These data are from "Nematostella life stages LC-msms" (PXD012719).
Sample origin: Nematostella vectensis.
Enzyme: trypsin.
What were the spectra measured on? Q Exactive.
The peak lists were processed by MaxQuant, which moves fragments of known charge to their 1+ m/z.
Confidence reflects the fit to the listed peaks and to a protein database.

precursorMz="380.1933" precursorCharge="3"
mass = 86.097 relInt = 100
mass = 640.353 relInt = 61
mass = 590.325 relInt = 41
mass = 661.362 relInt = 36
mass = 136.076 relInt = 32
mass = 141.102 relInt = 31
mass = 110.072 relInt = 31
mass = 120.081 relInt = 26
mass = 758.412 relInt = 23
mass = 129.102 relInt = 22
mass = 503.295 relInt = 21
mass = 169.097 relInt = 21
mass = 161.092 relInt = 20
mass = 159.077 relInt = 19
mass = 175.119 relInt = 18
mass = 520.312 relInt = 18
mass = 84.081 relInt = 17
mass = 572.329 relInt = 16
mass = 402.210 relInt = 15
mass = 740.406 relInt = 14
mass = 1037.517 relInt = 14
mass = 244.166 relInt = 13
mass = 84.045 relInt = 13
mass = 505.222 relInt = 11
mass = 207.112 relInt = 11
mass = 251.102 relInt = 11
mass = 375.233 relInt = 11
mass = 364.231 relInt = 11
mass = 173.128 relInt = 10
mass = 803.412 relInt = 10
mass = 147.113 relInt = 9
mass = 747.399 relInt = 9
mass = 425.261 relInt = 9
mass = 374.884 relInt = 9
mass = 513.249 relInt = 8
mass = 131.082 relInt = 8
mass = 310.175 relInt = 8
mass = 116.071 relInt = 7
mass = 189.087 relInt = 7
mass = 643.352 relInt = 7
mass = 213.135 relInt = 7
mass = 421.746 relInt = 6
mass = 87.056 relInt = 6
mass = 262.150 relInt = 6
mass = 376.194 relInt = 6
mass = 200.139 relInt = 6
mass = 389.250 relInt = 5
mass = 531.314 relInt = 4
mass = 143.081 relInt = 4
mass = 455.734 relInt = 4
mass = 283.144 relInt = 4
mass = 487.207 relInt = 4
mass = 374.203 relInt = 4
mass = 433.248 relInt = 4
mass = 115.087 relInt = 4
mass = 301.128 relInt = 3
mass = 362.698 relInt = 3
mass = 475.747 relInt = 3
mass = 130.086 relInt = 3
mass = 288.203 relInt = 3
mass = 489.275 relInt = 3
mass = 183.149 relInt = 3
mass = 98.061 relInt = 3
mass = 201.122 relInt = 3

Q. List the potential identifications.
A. TSFYHQLSR
Match probability: 99%
Next best: none

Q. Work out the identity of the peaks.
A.
84.045: Imm-Q-NH3
86.097: Imm-L/I
110.072: Imm-H
120.081: Imm-F
136.076: Imm-Y
161.092: a2
173.128: internal LS-CO
175.119: y1
189.087: b2
201.122: internal LS
262.150: y2
301.128: internal YH
375.233: y3
402.210: y6++
475.747: y7++
503.295: y4
640.353: y5
803.412: y6
1037.517: y8